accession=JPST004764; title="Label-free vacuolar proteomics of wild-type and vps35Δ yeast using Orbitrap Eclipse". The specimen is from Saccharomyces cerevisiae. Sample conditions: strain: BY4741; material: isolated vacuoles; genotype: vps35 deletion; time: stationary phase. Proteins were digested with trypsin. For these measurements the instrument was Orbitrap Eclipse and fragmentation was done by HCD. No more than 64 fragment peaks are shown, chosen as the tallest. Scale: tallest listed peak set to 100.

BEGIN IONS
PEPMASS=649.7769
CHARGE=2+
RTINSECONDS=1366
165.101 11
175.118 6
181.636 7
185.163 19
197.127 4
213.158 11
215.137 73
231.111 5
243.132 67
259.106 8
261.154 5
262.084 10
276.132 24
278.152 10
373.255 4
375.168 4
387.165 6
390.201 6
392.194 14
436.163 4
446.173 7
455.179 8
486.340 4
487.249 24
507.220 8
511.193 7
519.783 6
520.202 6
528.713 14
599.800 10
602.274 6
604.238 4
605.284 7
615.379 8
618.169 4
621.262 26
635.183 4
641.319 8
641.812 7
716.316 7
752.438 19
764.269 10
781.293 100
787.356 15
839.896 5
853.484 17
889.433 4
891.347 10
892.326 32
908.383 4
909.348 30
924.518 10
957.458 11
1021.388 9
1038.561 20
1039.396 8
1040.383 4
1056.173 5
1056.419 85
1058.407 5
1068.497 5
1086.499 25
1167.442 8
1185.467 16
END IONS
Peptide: LEFQC[+57.0215]NDNMK
Probability: 99%
Not ruled out: none close
Modifications: carbamidomethylation on C5
Elemental formula: C53H83N15O19S2
Precursor error: -3.0 ppm
Intensity explained: 62%
Bond coverage: 8 of 9
From protein: Autophagy-related protein 27 (ATG27, P46989)
Position in protein: 131-140
Protein's organism: Saccharomyces cerevisiae
Neutral mass: 1297.539 Da
Order not shown by the fragments: M9-K10
Ions assigned:
278.15  y2
392.19  y3
507.22  y4
621.26  y5
781.29  y6
909.35  y7
455.18  y7^2
1056.42  y8
528.71  y8^2
1185.47  y9
243.13  b2
390.20  b3
375.17  y3-NH3
604.24  y5-NH3
764.27  y6-NH3
891.35  y7-H2O
892.33  y7-NH3
446.17  y7-H2O^2
1039.40  y8-NH3
520.20  y8-NH3^2
1167.44  y9-H2O
215.14  a2
276.13  internal FQ
436.16  internal FQC[+57.0215]